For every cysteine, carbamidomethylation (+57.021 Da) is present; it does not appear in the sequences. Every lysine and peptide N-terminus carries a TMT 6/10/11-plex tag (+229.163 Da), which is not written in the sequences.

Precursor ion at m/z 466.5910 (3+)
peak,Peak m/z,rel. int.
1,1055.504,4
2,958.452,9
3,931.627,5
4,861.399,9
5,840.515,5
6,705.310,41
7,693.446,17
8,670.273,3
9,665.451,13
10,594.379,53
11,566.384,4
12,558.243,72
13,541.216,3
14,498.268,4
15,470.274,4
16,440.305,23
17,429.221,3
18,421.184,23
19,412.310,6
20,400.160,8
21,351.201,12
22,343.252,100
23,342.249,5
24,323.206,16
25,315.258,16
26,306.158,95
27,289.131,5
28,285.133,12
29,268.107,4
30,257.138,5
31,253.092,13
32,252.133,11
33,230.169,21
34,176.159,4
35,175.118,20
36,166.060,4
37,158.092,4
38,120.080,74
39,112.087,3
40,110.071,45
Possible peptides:
  LPPGVFHDMR, 0.99
PTMs: only the fixed ones
Formula: C61[13C]4H101N16[15N]O15S
Theoretical neutral mass: 1396.7488 Da
Precursor error: +1.7 ppm
Bonds covered: 9 of 9
From protein: SCP domain-containing protein (NEMVEDRAFT_v1g207413, A7S661)
Annotation: 110.071 Imm-H; 112.087 Imm-R-NH3; 120.080 Imm-F; 158.092 y1-NH3; 175.118 y1; 230.169 cleaved tag; 252.133 PPG internal; 253.092 HD internal; 257.138 FH-CO internal; 285.133 FH internal; 289.131 y2-NH3; 306.158 y2; 315.258 a1; 343.252 b1; 351.201 PPGV internal; 400.160 FHD internal; 412.310 a2; 421.184 y3; 440.305 b2; 498.268 PPGVF internal; 541.216 y4-NH3; 558.243 y4; 566.384 a4; 594.379 b4; 665.451 a5; 693.446 b5; 705.310 y5; 840.515 b6; 861.399 y7; 958.452 y8; 1055.504 y9

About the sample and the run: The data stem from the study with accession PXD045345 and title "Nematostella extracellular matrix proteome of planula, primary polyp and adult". The sample was obtained from Nematostella vectensis. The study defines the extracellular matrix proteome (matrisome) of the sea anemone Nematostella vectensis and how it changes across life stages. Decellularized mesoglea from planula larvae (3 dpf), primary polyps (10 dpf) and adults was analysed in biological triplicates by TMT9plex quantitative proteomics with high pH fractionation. Experimental condition: material: decellularized mesoglea (extracellular matrix). Peptides were produced with trypsin as the protease. Note that the instrument was Q Exactive.